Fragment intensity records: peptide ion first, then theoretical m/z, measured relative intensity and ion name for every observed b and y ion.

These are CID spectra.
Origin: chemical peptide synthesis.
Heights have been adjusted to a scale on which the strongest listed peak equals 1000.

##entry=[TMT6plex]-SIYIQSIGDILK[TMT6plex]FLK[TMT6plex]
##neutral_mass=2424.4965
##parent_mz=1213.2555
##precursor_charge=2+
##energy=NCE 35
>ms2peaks
1996.2247; 140 [y(13)]
1937.1512; 110 [b(13)]
1833.1614; 190 [y(12)]
1790.0828; 260 [b(12)]
1720.0773; 280 [y(11)]
1592.0187; 560 [y(10)]
1504.9867; 280 [y(9)]
1432.8250; 200 [b(11)]
1391.9026; 1000 [y(8)]
1334.8812; 170 [y(7)]
1319.7408; 190 [b(10)]
1219.8542; 620 [y(6)]
1106.7701; 350 [y(5)]
1091.6299; 180 [b(8)]
1055.1581; 110 [y(14)++]
1034.6084; 350 [b(7)]
1025.6212; 350 [b(14)++]
998.6160; 130 [y(13)++]
993.6861; 420 [y(4)]
969.0792; 290 [b(13)++]
921.5243; 410 [b(6)]
917.0844; 80 [y(12)++]
895.5450; 240 [b(12)++]
860.5423; 70 [y(11)++]
834.4922; 570 [b(5)]
796.5130; 80 [y(10)++]
752.9970; 50 [y(9)++]
706.4337; 510 [b(4)]
696.4550; 60 [y(8)++]
667.9442; 20 [y(7)++]
636.4282; 270 [y(3)]
593.3496; 590 [b(3)]
489.3598; 140 [y(2)]
430.2863; 230 [b(2)]
376.2757; 150 [y(1)]

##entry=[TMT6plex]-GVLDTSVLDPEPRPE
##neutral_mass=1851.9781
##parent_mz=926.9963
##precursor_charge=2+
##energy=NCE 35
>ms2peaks
1467.7325; 10 [y(13)]
1355.7256; 90 [b(11)]
1354.6486; 10 [y(12)]
1239.6216; 60 [y(11)]
1129.6302; 1000 [b(9)]
1014.6033; 20 [b(8)]
901.5192; 20 [b(7)]
839.3893; 10 [y(7)]
804.9434; 30 [b(13)++]
802.4508; 10 [b(6)]
724.3624; 940 [y(6)]
614.3711; 100 [b(4)]
499.3441; 40 [b(3)]
498.2671; 240 [y(4)]

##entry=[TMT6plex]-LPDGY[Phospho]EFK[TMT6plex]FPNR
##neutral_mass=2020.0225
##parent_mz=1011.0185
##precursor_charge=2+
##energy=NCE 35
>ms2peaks
1846.9181; 40 [b(11)]
1678.7828; 460 [y(11)]
1635.8224; 160 [b(9)]
1581.7300; 170 [y(10)]
1488.7540; 180 [b(8)]
1466.7031; 910 [y(9)]
1409.6816; 30 [y(8)]
1166.6520; 40 [y(7)]
1131.4961; 40 [b(7)]
1037.6094; 200 [y(6)]
984.4277; 150 [b(6)]
923.9627; 130 [b(11)++]
890.5410; 90 [y(5)]
866.9412; 20 [b(10)++]
855.3851; 30 [b(5)]
839.8950; 700 [y(11)++]
818.4149; 20 [b(9)++]
791.3687; 230 [y(10)++]
744.8806; 20 [b(8)++]
733.8552; 380 [y(9)++]
705.3444; 10 [y(8)++]
612.3555; 10 [b(4)]
555.3340; 1000 [b(3)]
533.2831; 220 [y(4)]
440.3070; 20 [b(2)]
386.2146; 150 [y(3)]
343.2543; 340 [b(1)]

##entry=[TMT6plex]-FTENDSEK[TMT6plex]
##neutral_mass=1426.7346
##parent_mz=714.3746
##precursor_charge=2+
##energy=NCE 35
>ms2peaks
1052.4734; 380 [b(7)]
1051.5105; 460 [y(7)]
950.4628; 70 [y(6)]
923.4308; 50 [b(6)]
836.3987; 920 [b(5)]
821.4202; 210 [y(5)]
721.3718; 50 [b(4)]
707.3773; 60 [y(4)]
607.3289; 240 [b(3)]
592.3503; 1000 [y(3)]
526.2589; 10 [y(7)++]
505.3183; 70 [y(2)]
478.2863; 80 [b(2)]
377.2386; 150 [b(1)]
376.2757; 370 [y(1)]

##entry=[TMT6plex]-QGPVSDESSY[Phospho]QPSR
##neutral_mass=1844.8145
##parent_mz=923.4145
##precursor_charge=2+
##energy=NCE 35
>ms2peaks
1671.7101; 40 [b(13)]
1488.6002; 400 [y(13)]
1487.6252; 220 [b(11)]
1431.5787; 130 [y(12)]
1359.5667; 40 [b(10)]
1334.5260; 40 [y(11)]
1235.4576; 240 [y(10)]
1148.4255; 100 [y(9)]
1116.5371; 50 [b(9)]
1033.3987; 280 [y(8)]
1029.5050; 90 [b(8)]
942.4730; 290 [b(7)]
904.3560; 200 [y(7)]
817.3240; 90 [y(6)]
813.4304; 1000 [b(6)]
744.8038; 10 [y(13)++]
730.2920; 40 [y(5)]
716.2930; 40 [y(12)++]
698.4034; 100 [b(5)]
611.3714; 230 [b(4)]
512.3030; 20 [b(3)]
487.2623; 60 [y(4)]
415.2502; 150 [b(2)]
359.2037; 180 [y(3)]
358.2288; 250 [b(1)]

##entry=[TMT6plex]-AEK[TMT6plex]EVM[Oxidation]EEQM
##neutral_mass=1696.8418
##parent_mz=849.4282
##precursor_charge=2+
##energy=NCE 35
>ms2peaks
1420.7394; 50 [b(8)]
1397.6489; 40 [y(9)]
1291.6968; 30 [b(7)]
1268.6064; 130 [y(8)]
1162.6542; 40 [b(6)]
1015.6188; 310 [b(5)]
916.5504; 220 [b(4)]
787.5078; 140 [b(3)]
782.3059; 60 [y(6)]
774.9026; 1000 [b(9)++]
710.8734; 650 [b(8)++]
699.3281; 20 [y(9)++]
683.2375; 80 [y(5)]
646.3521; 240 [b(7)++]
634.8068; 10 [y(8)++]
581.8307; 120 [b(6)++]
536.2021; 20 [y(4)]
508.3130; 180 [b(5)++]
430.2499; 150 [b(2)]
407.1595; 20 [y(3)]
301.2073; 60 [b(1)]

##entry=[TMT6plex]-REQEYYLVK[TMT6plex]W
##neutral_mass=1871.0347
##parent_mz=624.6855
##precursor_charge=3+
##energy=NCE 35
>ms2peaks
1310.6942; 38 [b(8)]
1211.6259; 58 [b(7)]
1100.6342; 77 [y(6)]
1098.5417; 115 [b(6)]
937.5709; 96 [y(5)]
935.4784; 77 [b(5)]
834.4797; 308 [b(9)++]
774.5075; 308 [y(4)]
772.4151; 58 [b(4)]
661.4235; 558 [y(3)]
655.8508; 404 [b(8)++]
615.3420; 250 [y(7)++]
606.3165; 980 [b(7)++]
562.3550; 1000 [y(2)]
550.8207; 327 [y(6)++]
549.7745; 577 [b(6)++]
515.3139; 58 [b(2)]
469.2891; 77 [y(5)++]
468.2429; 288 [b(5)++]
387.7574; 58 [y(4)++]
386.2713; 385 [b(1)]
322.1899; 38 [b(3)++]
258.1606; 58 [b(2)++]
205.0972; 19 [y(1)]

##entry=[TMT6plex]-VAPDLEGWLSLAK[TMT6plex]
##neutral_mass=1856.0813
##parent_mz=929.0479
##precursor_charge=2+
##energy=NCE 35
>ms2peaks
1528.8573; 440 [y(12)]
1481.8202; 160 [b(12)]
1457.8202; 950 [y(11)]
1410.7831; 70 [b(11)]
1360.7673; 70 [y(10)]
1297.6990; 130 [b(10)]
1245.7405; 1000 [y(9)]
1210.6670; 290 [b(9)]
1132.6564; 240 [y(8)]
1097.5829; 230 [b(8)]
1003.6138; 710 [y(7)]
946.5923; 110 [y(6)]
911.5035; 200 [b(7)]
854.4821; 510 [b(6)]
764.9323; 70 [y(12)++]
760.5130; 410 [y(5)]
729.4137; 50 [y(11)++]
725.4395; 180 [b(5)]
680.8873; 10 [y(10)++]
647.4290; 550 [y(4)]
612.3555; 990 [b(4)]
560.3969; 170 [y(3)]
447.3128; 290 [y(2)]
400.2757; 600 [b(2)]
376.2757; 290 [y(1)]
329.2386; 460 [b(1)]

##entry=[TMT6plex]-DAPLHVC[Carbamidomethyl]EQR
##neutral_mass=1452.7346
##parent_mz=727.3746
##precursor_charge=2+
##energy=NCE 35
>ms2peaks
1279.6302; 262 [b(9)]
1151.5717; 417 [b(8)]
1109.5520; 1000 [y(9)]
1038.5149; 976 [y(8)]
1022.5291; 95 [b(7)]
941.4622; 71 [y(7)]
862.4984; 238 [b(6)]
828.3781; 286 [y(6)]
763.4300; 393 [b(5)]
691.3192; 357 [y(5)]
640.3188; 310 [b(9)++]
626.3711; 333 [b(4)]
592.2508; 238 [y(4)]
576.2895; 119 [b(8)++]
555.2797; 214 [y(9)++]
519.7611; 48 [y(8)++]
513.2870; 95 [b(3)]
511.7682; 60 [b(7)++]
471.2347; 48 [y(7)++]
432.2201; 36 [y(3)]
431.7528; 83 [b(6)++]
416.2343; 417 [b(2)]
414.6927; 71 [y(6)++]
382.2186; 155 [b(5)++]
346.1632; 95 [y(5)++]
345.1971; 845 [b(1)]
303.1775; 322 [y(2)]

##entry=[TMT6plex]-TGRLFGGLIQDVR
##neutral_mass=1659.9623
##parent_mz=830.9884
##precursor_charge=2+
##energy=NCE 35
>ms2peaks
1486.8579; 60 [b(12)]
1387.7896; 1000 [b(11)]
1273.7375; 20 [y(11)]
1272.7626; 20 [b(10)]
1144.7040; 20 [b(9)]
1117.6365; 40 [y(10)]
1031.6199; 10 [b(8)]
1004.5524; 20 [y(9)]
857.4839; 20 [y(8)]
804.4929; 20 [b(5)]
800.4625; 110 [y(7)]
743.4410; 60 [y(6)]
694.3984; 180 [b(11)++]
665.8831; 10 [y(12)++]
657.4245; 10 [b(4)]
637.3724; 20 [y(11)++]
572.8557; 20 [b(9)++]
544.3405; 20 [b(3)]
502.7798; 30 [y(9)++]
389.2143; 10 [y(3)]
274.1874; 420 [y(2)]

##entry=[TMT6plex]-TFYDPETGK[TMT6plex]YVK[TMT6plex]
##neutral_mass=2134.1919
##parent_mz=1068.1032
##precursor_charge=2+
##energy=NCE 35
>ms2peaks
1804.9885; 10 [y(11)]
1759.9307; 30 [b(11)]
1660.8623; 10 [b(10)]
1657.9202; 20 [y(10)]
1497.7990; 30 [b(9)]
1494.8568; 40 [y(9)]
1379.8298; 830 [y(8)]
1153.7345; 70 [y(6)]
1052.6869; 40 [y(5)]
995.6653; 20 [y(4)]
982.4719; 60 [b(6)]
902.9979; 30 [y(11)++]
880.4690; 60 [b(11)++]
830.9348; 40 [b(10)++]
756.3766; 1000 [b(4)]
749.4031; 10 [b(9)++]
747.9321; 10 [y(9)++]
690.4186; 650 [y(8)++]
641.8922; 30 [y(7)++]
641.3496; 60 [b(3)]
638.4075; 30 [y(3)]
577.3709; 40 [y(6)++]
478.2863; 50 [b(2)]
475.3441; 20 [y(2)]
376.2757; 50 [y(1)]
331.2179; 20 [b(1)]